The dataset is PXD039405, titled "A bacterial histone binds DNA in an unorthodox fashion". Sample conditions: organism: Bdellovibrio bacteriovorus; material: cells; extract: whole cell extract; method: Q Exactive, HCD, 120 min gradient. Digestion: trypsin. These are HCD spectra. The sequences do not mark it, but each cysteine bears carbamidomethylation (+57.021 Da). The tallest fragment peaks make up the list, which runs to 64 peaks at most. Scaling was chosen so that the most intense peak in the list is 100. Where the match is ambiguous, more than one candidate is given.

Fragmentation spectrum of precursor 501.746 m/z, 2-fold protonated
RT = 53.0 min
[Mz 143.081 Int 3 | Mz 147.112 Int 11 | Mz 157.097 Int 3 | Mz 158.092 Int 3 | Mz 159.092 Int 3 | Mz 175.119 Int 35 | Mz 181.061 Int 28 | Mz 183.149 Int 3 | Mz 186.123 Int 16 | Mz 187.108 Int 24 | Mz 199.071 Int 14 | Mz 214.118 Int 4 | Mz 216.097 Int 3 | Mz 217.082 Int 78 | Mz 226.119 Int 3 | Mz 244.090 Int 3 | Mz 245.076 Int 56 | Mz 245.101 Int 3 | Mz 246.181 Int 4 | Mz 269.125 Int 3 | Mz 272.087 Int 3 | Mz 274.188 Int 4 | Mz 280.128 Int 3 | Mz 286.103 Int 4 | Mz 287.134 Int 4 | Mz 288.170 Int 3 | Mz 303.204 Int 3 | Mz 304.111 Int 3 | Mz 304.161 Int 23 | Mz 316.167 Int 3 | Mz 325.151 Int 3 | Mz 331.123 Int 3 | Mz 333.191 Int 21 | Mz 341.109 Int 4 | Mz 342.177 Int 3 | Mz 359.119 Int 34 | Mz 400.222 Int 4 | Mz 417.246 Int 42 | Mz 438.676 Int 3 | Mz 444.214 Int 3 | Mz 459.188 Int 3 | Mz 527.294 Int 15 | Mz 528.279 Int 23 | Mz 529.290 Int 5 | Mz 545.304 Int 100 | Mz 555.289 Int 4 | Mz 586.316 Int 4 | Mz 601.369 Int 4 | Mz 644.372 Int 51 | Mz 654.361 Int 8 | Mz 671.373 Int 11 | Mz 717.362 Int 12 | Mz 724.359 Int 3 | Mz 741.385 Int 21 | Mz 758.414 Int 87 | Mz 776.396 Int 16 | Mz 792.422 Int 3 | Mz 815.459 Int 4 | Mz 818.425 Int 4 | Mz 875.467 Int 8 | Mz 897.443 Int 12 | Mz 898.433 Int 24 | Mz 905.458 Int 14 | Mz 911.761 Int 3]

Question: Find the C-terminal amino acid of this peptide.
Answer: It is arginine (R).

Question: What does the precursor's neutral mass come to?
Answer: 1001.477 Da, found by subtracting 1.00728 from the m/z and multiplying the difference by 2.

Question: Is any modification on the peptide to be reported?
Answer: None.

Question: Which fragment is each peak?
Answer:
175.119  y1 +R
304.161  y2 +E
417.246  y3 +L
545.304  y4 +Q
644.372  y5 +V
758.414  y6 +N
245.076  b2 +DE
359.119  b3 +N
158.092  y1-NH3
287.134  y2-NH3
400.222  y3-NH3
527.294  y4-H2O
528.279  y4-NH3
741.385  y6-NH3
341.109  b3-H2O
217.082  a2
331.123  a3
186.123  internal NV-CO
214.118  internal NV
216.097  internal EN-CO
244.090  internal EN
342.177  internal NVQ

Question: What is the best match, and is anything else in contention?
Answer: DENVQLER (very high)
Likely interfering peptide: STDVVAQVGK/2 at m/z 502.27, with y1 147.112, y3 303.204, b3 304.111, y6 601.369, y8 815.459